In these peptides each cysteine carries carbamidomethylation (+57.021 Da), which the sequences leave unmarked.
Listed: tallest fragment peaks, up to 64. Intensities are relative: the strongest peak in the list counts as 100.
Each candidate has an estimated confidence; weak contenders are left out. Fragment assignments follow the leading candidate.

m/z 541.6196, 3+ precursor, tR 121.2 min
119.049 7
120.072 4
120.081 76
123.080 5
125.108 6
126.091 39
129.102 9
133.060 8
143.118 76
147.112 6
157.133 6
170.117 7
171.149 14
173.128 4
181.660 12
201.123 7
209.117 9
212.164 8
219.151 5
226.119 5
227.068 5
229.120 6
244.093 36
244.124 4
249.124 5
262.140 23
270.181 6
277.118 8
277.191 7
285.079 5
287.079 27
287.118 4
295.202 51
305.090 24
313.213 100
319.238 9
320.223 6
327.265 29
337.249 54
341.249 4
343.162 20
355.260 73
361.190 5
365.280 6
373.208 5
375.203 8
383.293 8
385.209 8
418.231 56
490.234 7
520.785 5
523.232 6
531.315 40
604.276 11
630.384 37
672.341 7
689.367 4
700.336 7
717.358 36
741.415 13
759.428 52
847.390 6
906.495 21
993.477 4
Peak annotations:
| m/z | ion |
|---|---|
| 120.081 | immonium F |
| 129.102 | y1-18 |
| 147.112 | y1 |
| 227.068 | b2-17 |
| 244.093 | b2 |
| 262.140 | y2 |
| 270.181 | internal VLG |
| 343.162 | b3 |
| 361.190 | internal VFN |
| 375.203 | internal QVF |
| 385.209 | internal LGVD |
| 418.231 | y4 |
| 490.234 | b4 |
| 531.315 | y5 |
| 604.276 | b5 |
| 630.384 | y6 |
| 689.367 | a6 |
| 700.336 | b6-17 |
| 717.358 | b6 |
| 741.415 | y7-18 |
| 759.428 | y7 |
| 906.495 | y8 |
| 993.477 | b8 |
Best candidate: DQVFNLFEVLGVDK
Conf.: confident
PTMs: none | Elemental formula: C75H115N17O23 | Calculated mass: 1621.8352 Da | Mass error: +1.1 ppm | Share of listed intensity explained: 42% | Bond coverage: 11 of 13 | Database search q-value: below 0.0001 | Protein: Broad-specificity linear acyl-CoA dehydrogenase FadE5 (fadE5, O53666) | Precursor neutral mass: 1621.837 Da

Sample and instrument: Biological source: Mycobacterium tuberculosis H37Rv. The protease used was trypsin. MS used: Orbitrap Eclipse.